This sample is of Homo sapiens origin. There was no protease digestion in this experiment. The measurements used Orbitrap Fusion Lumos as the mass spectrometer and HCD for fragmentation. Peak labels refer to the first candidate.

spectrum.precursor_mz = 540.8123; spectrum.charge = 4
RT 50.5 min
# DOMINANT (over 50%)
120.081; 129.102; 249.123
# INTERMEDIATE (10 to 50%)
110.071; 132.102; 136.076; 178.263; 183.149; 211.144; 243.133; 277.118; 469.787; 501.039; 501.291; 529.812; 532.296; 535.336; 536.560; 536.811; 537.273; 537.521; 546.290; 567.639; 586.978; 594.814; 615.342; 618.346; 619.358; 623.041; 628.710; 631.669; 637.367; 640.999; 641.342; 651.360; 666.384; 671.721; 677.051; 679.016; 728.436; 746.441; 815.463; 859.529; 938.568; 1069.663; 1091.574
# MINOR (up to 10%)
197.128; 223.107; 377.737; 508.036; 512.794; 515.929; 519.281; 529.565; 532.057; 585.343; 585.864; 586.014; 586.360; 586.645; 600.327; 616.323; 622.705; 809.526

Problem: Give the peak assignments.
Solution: 120.081 immonium F | 132.102 y1 | 183.149 internal PL-CO | 211.144 internal PL | 243.133 y2-H2O | 249.123 a2 | 277.118 b2 | 535.336 y10^2 | 536.560 precursor-NH3^4 | 536.811 precursor-NH3^4 iso1 | 546.290 b9^2 | 585.864 y11^2 | 586.014 y16^3 | 594.814 b10^2 | 618.346 y6 | 628.710 y17^3 | 651.360 b11^2 | 671.721 y18^3 | 677.051 b18^3 | 728.436 y7-H2O | 746.441 y7 | 859.529 y8 | 1069.663 y10 | 1091.574 b9

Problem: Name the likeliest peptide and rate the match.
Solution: FEKSKEQLTPLIKKAGTEL
Match probability: 99%
Other candidates: none found

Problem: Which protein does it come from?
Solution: Apolipoprotein A-II (APOA2, P02652), residues 65 to 83.

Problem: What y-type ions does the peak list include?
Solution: y1, y6, y7, y8, y10, y11, y16, y17 and y18.

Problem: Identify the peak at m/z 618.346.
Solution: That peak, m/z 618.346, is y6: the last 6 residues (KAGTEL), charge 1+.

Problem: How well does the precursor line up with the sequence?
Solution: Calculated m/z: 540.8123; error: 0.0 ppm.